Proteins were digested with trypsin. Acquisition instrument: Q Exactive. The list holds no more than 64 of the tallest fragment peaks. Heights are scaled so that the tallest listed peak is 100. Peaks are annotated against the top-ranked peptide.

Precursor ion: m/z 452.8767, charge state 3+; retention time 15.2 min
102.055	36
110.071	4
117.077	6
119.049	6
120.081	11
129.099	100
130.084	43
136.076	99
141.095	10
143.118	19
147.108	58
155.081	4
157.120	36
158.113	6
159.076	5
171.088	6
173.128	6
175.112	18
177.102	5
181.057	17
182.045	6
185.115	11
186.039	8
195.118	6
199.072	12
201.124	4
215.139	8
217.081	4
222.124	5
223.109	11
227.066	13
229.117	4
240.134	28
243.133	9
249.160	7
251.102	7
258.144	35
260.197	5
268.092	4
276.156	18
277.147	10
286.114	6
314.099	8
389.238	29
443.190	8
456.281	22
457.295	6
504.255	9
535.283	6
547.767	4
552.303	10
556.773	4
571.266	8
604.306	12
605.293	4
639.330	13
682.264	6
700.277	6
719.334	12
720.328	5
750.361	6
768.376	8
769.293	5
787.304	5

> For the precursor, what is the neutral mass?
1355.608 Da = 3 × (m/z − 1.00728).

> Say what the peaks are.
{"276.156": "y_2 +EK", "389.238": "y_3 +L", "552.303": "y_4 +Y", "639.330": "y_5 +S", "768.376": "y_6 +E", "556.773": "y_9^2 +SEK", "130.084": "y_1-NH3", "258.144": "y_2-H2O", "535.283": "y_4-NH3", "750.361": "y_6-H2O", "504.255": "y_8-H2O^2", "547.767": "y_9-H2O^2", "605.293": "y_10-H2O^2", "227.066": "b_2-H2O", "314.099": "b_3-H2O", "700.277": "b_6-H2O", "787.304": "b_7-H2O", "102.055": "a_1", "217.081": "a_2", "136.076": "imm Y"}

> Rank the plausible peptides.
- EDSEKESYLEK (confidence 99%)

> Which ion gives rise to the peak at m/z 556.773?
At m/z 556.773 the ion is y_9^2, which denotes the last 9 residues (SEKESYLEK), charge 2+.

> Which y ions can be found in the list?
y2, y3, y4, y5, y6 and y9.

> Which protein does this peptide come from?
Protein C3orf33 (C3orf33, Q6P1S2), residues 218 to 228.